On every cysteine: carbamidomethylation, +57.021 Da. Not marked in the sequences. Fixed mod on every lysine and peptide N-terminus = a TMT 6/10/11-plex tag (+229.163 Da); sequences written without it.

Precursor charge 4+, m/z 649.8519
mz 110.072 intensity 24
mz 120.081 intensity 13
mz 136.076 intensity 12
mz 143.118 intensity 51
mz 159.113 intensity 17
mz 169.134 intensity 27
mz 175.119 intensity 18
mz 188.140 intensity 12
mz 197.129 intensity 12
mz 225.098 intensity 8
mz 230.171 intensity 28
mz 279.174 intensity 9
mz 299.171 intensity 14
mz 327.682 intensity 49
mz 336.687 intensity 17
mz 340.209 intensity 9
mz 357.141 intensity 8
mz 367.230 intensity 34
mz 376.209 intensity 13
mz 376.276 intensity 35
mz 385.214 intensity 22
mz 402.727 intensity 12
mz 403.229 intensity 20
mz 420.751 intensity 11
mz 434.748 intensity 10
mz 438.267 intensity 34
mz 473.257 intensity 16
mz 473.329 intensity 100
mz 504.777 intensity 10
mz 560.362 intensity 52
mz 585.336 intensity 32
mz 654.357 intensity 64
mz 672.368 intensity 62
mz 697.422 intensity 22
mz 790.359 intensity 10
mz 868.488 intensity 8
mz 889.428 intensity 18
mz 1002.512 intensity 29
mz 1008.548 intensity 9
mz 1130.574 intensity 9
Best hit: HAFSPVASVESASGETLHSPK (high)
Modified residues: only the fixed ones
Calculated monoisotopic mass: 2595.3699 Da
Mass error: +3.3 ppm
Intensity explained: 72%
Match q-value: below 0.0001
Species: Mus musculus
Measured neutral mass: 2595.378 Da
Peaks accounted for:
y1: 376.28
y2: 473.33
y3: 560.36
y4: 697.42
b1: 367.23
b2: 438.27
b3: 585.34
b4: 672.37
b4++: 336.69
b5++: 385.21
b6: 868.49
b6++: 434.75
y4-H2O++: 340.21
b4-H2O: 654.36
b4-H2O++: 327.68
b5-H2O++: 376.21
b8-H2O: 1008.55
b8-H2O++: 504.78
internal PV-CO: 169.13
internal PV: 197.13
internal HS: 225.10
imm H: 110.07
imm F: 120.08
whole tag: 230.17

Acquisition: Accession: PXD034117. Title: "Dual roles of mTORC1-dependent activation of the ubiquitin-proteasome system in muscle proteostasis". Sample from Mus musculus. Recorded for this sample: material: skeletal muscle. The proteins had been digested by trypsin. Recorded on Q Exactive HF.